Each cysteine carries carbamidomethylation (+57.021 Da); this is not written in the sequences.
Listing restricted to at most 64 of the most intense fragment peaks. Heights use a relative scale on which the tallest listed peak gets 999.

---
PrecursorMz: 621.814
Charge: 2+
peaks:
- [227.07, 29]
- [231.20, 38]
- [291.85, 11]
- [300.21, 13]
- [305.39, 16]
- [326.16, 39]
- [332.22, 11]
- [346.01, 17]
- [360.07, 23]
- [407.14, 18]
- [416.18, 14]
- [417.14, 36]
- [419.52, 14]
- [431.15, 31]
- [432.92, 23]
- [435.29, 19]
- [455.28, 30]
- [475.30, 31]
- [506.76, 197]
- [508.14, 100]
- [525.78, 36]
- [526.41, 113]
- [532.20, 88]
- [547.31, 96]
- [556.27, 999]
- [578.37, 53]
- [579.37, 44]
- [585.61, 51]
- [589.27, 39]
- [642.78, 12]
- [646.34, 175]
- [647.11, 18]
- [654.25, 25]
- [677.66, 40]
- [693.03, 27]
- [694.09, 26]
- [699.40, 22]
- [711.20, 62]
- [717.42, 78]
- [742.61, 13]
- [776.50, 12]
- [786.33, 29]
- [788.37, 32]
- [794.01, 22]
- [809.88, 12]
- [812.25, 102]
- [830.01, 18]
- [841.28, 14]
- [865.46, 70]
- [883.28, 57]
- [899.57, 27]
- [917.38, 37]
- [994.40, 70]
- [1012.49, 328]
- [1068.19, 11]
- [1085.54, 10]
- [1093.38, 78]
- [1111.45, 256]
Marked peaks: 231.20 (y2 +VI), 360.07 (y3 +E), 431.15 (y4 +A), 532.20 (y5 +T), 589.27 (y6 +G), 646.34 (y7 +G), 717.42 (y8 +A), 788.37 (y9 +A), 917.38 (y10 +E), 227.07 (b2 +[Delta:H(2)C(2)]-EA), 326.16 (b3 +V), 455.28 (b4 +E), 526.41 (b5 +A), 654.25 (b7 +AG), 711.20 (b8 +G), 812.25 (b9 +T), 883.28 (b10 +A), 1012.49 (b11 +E), 1111.45 (b12 +V), 699.40 (y8-H2O), 508.14 (b5-H2O), 865.46 (b10-H2O), 994.40 (b11-H2O), 1093.38 (b12-H2O)
Candidate sequences:
#1 [Delta:H(2)C(2)]-EAVEAAGGTAEVI (80%)

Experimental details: Origin (species): Bacillus subtilis subsp. subtilis str. 168. Sample conditions: strain: 168; material: cells; medium: LB; extract: anti-FLAG affinity pull-down, in-gel tryptic digest. The digest was prepared with trypsin. The data come from Q Exactive Plus. MS2 resolution: low (0.5 m/z tolerance).